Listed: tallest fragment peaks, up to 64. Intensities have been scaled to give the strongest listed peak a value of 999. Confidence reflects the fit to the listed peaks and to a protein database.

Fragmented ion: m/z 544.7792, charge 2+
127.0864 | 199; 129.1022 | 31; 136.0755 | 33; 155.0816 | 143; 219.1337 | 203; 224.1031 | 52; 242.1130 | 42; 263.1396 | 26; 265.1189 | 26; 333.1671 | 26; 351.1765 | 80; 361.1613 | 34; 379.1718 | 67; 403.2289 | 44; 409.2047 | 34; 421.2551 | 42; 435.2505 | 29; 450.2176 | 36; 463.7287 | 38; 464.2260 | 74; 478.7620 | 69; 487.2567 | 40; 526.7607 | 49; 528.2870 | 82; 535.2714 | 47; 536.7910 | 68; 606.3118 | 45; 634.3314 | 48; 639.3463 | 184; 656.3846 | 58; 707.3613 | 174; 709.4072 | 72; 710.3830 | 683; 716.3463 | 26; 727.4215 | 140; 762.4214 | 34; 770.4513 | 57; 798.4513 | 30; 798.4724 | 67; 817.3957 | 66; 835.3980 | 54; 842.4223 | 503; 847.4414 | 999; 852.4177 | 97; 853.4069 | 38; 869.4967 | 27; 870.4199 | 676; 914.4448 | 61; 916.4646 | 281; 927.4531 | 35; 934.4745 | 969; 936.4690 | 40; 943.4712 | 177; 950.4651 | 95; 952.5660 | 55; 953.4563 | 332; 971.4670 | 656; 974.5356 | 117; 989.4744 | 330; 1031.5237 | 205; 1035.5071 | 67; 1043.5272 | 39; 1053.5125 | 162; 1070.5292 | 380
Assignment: GPSHARTYTV
P(correct): 0.99
Alternative assignments: none
Modified residues: none
Intensity explained: 71%
Backbone bonds with an ion: 9 of 9
Organism: Homo sapiens
Neutral mass: 1087.544 Da
Residues the ladder does not order: none
Matched peaks:
mz,ion
847.44,y7
934.47,y8
710.38,y6
870.42,b8
971.47,b9
842.42,a8
953.46,b9-H2O
916.46,y8-H2O
1031.52,y9
219.13,y2
127.09,a2
639.35,y5
943.47,a9
707.36,b7
155.08,b2
852.42,b8-H2O
351.18,a4
379.17,b4
224.10,b3-H2O
606.31,b6
242.11,b3
361.16,b4-H2O
136.08,imm(Y)
265.12,TY internal

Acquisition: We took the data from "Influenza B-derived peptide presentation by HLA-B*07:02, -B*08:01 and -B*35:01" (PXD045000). The sample is from Homo sapiens. Sample conditions: strain: C1R.B*07:02; material: B-lymphoblastoid cells; genotype: transfected with HLA-B*07:02; treatment: uninfected; extract: HLA class I peptides immunopurified with W6/32 antibody; fraction: pool 8. These are peptides measured without any protease digest. Mass spectrometer used: Q Exactive.